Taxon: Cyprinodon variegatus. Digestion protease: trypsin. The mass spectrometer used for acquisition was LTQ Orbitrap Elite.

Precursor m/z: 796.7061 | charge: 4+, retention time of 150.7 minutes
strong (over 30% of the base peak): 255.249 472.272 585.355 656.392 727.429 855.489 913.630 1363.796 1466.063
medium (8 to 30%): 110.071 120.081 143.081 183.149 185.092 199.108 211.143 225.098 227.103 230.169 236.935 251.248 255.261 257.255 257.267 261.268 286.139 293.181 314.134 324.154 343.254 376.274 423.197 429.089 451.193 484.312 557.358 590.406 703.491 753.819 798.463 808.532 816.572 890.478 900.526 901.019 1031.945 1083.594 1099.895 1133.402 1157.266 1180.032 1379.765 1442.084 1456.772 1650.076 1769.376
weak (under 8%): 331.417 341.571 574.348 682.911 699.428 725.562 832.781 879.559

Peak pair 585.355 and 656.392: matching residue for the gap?
The separation is 71.037, consistent with alanine (A) at residue mass 71.037.

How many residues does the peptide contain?
The peptide has 27 residues.

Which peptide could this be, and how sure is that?
1. [+229.1629]-GGQIAAAGLDVTTPEPLPTDHPLLTLK[+229.1629] (confidence 0.99)

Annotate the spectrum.
110.071 = Imm-H | 143.081 = internal-AA | 183.149 = internal-PL-CO | 199.108 = internal-TP | 211.143 = internal-PL | 227.103 = internal-PE | 230.169 = intact tag | 286.139 = internal-GLD | 314.134 = internal-PTD | 324.154 = internal-PEP | 376.274 = y1 | 451.193 = internal-PTDH | 472.272 = b3 | 557.358 = a4 | 585.355 = b4 | 590.406 = y3 | 656.392 = b5 | 703.491 = y4 | 727.429 = b6 | 798.463 = b7 | 816.572 = y5 | 855.489 = b8 | 900.526 = y14^2 | 913.630 = y6 | 1083.594 = b10

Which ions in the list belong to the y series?
y1, y3, y4, y5, y6 and y14.

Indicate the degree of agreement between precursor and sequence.
Compared with the calculated m/z (796.7062), the error amounts to -0.1 ppm.

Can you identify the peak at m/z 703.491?
m/z 703.491 is y4: the last 4 residues (LTLK), charge 1+.